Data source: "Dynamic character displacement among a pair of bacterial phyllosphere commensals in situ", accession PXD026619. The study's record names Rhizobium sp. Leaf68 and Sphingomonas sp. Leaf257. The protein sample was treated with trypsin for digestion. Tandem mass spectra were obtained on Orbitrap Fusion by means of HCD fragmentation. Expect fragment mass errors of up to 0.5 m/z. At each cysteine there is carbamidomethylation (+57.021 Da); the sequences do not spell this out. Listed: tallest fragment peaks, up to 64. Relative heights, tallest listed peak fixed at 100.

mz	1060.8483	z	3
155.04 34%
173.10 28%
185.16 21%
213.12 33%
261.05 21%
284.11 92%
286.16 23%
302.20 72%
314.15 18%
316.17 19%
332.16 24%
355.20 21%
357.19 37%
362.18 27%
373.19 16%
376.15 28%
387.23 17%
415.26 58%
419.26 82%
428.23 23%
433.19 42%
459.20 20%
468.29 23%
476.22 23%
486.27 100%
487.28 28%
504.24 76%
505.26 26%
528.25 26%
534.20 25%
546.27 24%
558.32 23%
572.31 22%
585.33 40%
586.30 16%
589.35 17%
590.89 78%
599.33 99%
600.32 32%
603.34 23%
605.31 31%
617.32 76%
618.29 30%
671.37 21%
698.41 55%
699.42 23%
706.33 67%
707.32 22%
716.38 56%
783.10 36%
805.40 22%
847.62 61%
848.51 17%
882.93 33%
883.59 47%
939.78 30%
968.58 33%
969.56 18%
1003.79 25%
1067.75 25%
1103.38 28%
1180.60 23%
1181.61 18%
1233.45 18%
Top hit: ATEMALVMEAQQLAEREVPDYVTADGNTK
ID confidence: secure, 99%
Competing matches: none
PTMs: none
Calculated monoisotopic mass: 3179.5115 Da
Error: +3.6 ppm
Intensity explained: 69%
Cleavages seen: 20 of 28
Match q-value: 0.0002
Source protein: 30S ribosomal protein S4 (rpsD, A0ABU5LT24)
Measured neutral mass: 3179.523 Da
Residues the ladder does not order: A1-T2, M8-E9, R16-V18, P19-D20, N27-K29
Peak assignments: 173.10 [b2] | 284.11 [b3-H2O] | 302.20 [b3] | 362.18 [y3] | 419.26 [y4] | 433.19 [b4] | 476.22 [a5] | 486.27 [b5-H2O] | 487.28 [b5-H2O 13C] | 504.24 [b5] | 505.26 [b5 13C] | 534.20 [y5] | 589.35 [a6 or y16^3] | 590.89 [y11^2] | 599.33 [b6-H2O] | 600.32 [b6-H2O 13C] | 605.31 [y6] | 617.32 [b6] | 618.29 [b6 13C] | 698.41 [b7-H2O] | 699.42 [b7-H2O 13C] | 706.33 [y7] | 707.32 [y7 13C] | 716.38 [b7] | 783.10 [y14^2] | 805.40 [y8] | 847.62 [y15^2] | 882.93 [y16^2] | 939.78 [y17^2] | 968.58 [y9] | 969.56 [y9 13C] | 1003.79 [y18^2 or y27^3] | 1067.75 [y19^2] | 1103.38 [y20^2] | 1180.60 [y11] | 1181.61 [y11 13C] | 1233.45 [y22^2]